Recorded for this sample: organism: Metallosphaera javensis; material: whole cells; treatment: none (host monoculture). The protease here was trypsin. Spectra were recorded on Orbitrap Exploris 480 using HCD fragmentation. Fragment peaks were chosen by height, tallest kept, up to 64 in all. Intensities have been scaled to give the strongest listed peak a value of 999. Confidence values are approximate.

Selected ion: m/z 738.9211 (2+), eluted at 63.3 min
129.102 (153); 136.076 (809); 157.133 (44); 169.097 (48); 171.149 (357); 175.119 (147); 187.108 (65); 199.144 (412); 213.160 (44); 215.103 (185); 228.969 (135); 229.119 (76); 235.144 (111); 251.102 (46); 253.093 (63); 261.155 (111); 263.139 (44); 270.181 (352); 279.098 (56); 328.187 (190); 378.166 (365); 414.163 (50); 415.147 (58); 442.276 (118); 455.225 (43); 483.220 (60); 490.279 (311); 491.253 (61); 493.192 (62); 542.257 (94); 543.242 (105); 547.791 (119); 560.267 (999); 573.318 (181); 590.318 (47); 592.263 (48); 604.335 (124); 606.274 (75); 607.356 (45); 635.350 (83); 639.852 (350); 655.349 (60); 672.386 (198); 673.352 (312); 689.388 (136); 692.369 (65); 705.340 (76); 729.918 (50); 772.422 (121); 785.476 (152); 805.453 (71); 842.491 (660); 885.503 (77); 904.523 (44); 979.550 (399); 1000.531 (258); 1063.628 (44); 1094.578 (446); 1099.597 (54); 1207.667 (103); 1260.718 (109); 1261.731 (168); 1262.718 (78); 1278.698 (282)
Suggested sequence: VVALDHGLVMGPLR
Reliability: very high, 99%
Not ruled out: none
PTMs: none | Molecular formula: C66H113N19O17S | Error: -0.4 ppm | Intensity explained: 50% | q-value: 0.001 | Peptide ends: one end was not made by the enzyme | Order not fixed by the main ion series: G11-L13
Fragment ions:
- 171.15: a2
- 175.12: y1
- 199.14: b2
- 213.16: internal-LV
- 229.12: internal-LD
- 253.09: internal-DH
- 270.18: b3
- 442.28: y4
- 490.28: y9++
- 547.79: y10++
- 573.32: y5
- 604.34: y11++
- 607.36: a6
- 635.35: b6
- 639.85: y12++
- 672.39: y6
- 689.39: y13++
- 692.37: b7
- 729.92: p-H2O++
- 785.48: y7
- 805.45: b8
- 842.49: y8
- 904.52: b9
- 979.55: y9
- 1094.58: y10
- 1207.67: y11
- 1278.70: y12